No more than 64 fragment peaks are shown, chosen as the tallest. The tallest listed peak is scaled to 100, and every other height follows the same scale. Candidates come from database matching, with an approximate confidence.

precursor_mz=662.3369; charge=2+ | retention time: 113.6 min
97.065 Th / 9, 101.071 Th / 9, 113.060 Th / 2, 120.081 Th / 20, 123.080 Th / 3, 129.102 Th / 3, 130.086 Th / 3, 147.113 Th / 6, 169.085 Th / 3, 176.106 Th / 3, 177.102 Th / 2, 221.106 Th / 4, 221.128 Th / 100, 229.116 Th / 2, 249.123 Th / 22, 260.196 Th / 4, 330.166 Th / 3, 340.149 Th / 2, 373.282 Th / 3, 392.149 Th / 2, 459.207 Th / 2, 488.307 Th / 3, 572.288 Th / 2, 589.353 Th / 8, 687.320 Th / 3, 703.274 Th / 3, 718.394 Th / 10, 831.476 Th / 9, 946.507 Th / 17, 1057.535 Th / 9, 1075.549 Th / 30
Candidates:
- TFEDLETDLLK | 99%
Molecular formula: C59H94N12O22
Error: -1.0 ppm
Intensity explained: 84%
Bonds covered: 9 of 10
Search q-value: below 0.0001
Source protein: Glycerol-3-phosphate dehydrogenase [NAD(+)] (CHLRE_10g421700v5, A0A2K3D977)
Neutral mass: 1322.659 Da
Order not fixed by the main ion series: T1-F2
Assignments: a2 (221.128), y9 (1075.549), b2 (249.123), F immonium (120.081), y8 (946.507), y6 (718.394), y9-H2O (1057.535), y7 (831.476), y5 (589.353), y1 (147.113), y2 (260.196), y4 (488.307), y1-NH3 (130.086), y3 (373.282), int. TDL (330.166), y1-H2O (129.102), int. DLET (459.207), int. DL (229.116)

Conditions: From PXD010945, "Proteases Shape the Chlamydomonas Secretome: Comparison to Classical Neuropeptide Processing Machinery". Organism: Chlamydomonas reinhardtii. Sample details: material: soluble secretome of mating gametes; extract: SDS-PAGE gel slice, tryptic digest. Digestion enzyme: trypsin. The instrument used was Orbitrap Fusion.